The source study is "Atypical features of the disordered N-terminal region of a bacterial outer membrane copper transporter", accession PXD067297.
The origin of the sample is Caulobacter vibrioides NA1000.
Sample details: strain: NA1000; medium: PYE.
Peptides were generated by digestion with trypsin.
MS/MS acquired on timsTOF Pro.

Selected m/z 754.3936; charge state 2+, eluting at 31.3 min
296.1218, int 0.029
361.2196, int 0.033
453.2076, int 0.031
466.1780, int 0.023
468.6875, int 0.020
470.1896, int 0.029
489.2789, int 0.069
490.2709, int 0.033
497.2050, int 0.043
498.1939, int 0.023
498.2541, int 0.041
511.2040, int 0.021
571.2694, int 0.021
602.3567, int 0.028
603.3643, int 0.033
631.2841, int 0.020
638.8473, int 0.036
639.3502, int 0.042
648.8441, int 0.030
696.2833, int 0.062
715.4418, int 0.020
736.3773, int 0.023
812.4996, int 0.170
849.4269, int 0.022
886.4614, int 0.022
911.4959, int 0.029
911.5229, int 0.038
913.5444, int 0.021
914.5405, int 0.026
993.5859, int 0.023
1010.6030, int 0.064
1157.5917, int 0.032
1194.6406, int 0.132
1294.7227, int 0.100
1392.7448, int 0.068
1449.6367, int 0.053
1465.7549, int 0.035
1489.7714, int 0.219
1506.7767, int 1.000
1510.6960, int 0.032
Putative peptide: DPTN(-nh3)SPTPLIQVSR (moderate)
Measured neutral mass: 1506.773 Da
Peak annotations: 361.2196 (y3) | 489.2789 (y4) | 602.3567 (y5) | 715.4418 (y6) | 812.4996 (y7) | 913.5444 (y8) | 1010.6030 (y9) | 1194.6406 (y11) | 1392.7448 (y13) | 696.2833 (b7) | 993.5859 (y9-NH3) | 639.3502 (y12-H2O++) | 296.1218 (b3-H2O)